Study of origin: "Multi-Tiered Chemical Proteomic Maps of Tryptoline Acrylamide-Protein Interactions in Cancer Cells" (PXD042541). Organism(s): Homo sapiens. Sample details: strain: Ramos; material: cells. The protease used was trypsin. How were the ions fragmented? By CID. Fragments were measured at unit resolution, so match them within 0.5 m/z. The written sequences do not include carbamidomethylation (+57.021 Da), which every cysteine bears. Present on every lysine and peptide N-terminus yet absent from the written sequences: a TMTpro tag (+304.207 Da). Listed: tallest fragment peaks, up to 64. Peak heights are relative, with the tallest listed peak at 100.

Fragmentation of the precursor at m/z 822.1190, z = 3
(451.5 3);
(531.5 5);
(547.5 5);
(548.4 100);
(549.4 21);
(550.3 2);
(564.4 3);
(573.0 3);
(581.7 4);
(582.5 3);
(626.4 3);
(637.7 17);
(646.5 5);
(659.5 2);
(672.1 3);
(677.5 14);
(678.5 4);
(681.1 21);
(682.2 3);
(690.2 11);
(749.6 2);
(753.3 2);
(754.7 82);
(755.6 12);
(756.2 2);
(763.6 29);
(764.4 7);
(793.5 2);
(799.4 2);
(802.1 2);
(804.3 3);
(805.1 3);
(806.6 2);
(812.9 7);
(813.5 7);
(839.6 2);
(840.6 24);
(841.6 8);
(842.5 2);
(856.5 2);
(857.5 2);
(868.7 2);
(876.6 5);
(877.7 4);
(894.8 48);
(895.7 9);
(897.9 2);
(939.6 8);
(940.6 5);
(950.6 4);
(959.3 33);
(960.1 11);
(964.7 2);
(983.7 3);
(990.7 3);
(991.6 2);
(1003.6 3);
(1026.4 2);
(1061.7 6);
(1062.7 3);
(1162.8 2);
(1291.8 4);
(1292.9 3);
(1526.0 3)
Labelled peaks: 451.5 is y1 +K, 548.4 is y2 +P, 677.5 is y3 +E, 840.6 is y4 +Y, 939.6 is y5 +V, 876.6 is b5, 990.7 is b6 +N, 1061.7 is b7 +A, 1162.8 is b8 +T, 1291.8 is b9 +E, 690.2 is b10(2+) +S, 1526.0 is b11 +F, 812.9 is b12(2+) +V, 894.8 is b13(2+) +Y, 959.3 is b14(2+) +E, 659.5 is y3-H2O, 573.0 is b8-H2O(2+), 637.7 is b9-H2O(2+), 681.1 is b10-H2O(2+), 754.7 is b11-H2O(2+), 763.6 is b4 or b11(2+), 549.4 is y2 M+1, 678.5 is y3 M+1, 841.6 is y4 M+1, 940.6 is y5 M+1, 991.6 is b6 M+1, 1062.7 is b7 M+1, 1292.9 is b9 M+1
Peptide matches:
- EVMVLNATESFVYEPK (99%)
Share of listed intensity explained: 79%
Bond coverage: 11 of 15
Protein: Gamma-interferon-inducible protein 16 (IFI16, Q16666)
Protein's organism: Homo sapiens
Observed mass: 2463.335 Da